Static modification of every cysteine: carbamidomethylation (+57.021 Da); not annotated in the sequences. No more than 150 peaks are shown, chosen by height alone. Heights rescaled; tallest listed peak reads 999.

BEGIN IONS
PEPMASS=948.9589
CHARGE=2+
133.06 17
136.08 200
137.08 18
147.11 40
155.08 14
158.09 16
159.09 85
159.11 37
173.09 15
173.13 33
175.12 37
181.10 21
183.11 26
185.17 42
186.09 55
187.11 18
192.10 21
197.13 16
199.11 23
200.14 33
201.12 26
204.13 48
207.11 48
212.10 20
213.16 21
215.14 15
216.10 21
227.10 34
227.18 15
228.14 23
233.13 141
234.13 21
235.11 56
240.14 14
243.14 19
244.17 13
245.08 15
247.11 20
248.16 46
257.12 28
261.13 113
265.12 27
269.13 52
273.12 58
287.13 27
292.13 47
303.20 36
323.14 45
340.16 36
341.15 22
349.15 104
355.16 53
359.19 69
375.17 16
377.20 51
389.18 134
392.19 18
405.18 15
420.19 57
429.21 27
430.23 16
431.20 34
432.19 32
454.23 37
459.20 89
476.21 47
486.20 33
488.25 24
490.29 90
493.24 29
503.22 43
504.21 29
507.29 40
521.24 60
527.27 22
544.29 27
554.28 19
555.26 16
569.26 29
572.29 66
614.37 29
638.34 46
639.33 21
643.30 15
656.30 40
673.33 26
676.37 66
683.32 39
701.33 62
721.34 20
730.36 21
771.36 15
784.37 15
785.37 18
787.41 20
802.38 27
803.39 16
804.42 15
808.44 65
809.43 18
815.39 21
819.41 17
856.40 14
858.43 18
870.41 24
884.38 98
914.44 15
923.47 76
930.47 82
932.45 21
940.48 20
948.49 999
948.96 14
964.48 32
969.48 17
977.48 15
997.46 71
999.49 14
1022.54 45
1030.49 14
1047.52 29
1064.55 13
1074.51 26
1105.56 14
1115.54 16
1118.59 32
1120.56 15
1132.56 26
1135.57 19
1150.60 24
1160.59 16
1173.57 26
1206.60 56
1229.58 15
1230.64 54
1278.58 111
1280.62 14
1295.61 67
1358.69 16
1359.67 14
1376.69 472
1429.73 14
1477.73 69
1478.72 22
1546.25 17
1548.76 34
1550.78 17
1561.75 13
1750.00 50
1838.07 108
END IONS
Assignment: YANATPEQVN[Deamidated]GLMGFVGK
Reliability: 99%
Lower-ranked matches: none found
Formula: C84H129N21O27S
Error: -2.9 ppm
Explained intensity: 29%
Backbone bonds with an ion: 13 of 17
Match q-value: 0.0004
Protein match: Short chain dehydrogenase (SMACR_01191, A0A8S8ZXZ9)
Residues: 207-224
Assigned peaks:
ion	m/z
y(1)	147.11
y(2)	204.13
y(3)	303.20
y(5)	507.29
y(6)	638.34
y(8)	808.44
y(9)	923.47
y(10)	1022.54
y(11)	1150.60
y(13)	1376.69
y(14)	1477.73
y(15)	1548.76
b(2)	235.11
b(3)	349.15
b(4)	420.19
b(5)	521.24
y(2)-NH3	187.11
y(13)-H2O	1358.69
y(13)-NH3	1359.67
y(17)-H2O++	858.43
b(5)-H2O	503.22
b(5)-NH3	504.21
a(2)	207.11
a(4)	392.19
a(5)	493.24
p++	948.96
int. ANA	257.12
int. NAT-H2O	269.13
int. NAT	287.13
int. PEQ	355.16
int. PEQV	454.23
int. PEQVN[Deamidated]	569.26
imm(Y)	136.08
imm(Y) isotope	137.08
y(14) isotope	1478.72

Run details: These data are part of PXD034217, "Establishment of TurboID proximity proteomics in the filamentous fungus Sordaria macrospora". The sample under study is from Sordaria macrospora. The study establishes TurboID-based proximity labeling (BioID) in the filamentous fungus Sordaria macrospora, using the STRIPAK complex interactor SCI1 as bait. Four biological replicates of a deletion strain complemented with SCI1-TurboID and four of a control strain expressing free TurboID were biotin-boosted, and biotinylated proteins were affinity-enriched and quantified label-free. Conditions of this sample: material: mycelium; medium: Sordaria Westergaard's medium with 50 nM biotin and 40 mg/L arginine; time: 4 days growth; treatment: biotin boost 10 µM, 30 min; extract: biotin affinity purification (Strep-Tactin). Protease used: trypsin. The mass spectrometer used for acquisition was Q Exactive HF. Note that fragments of known charge are reported as if singly charged.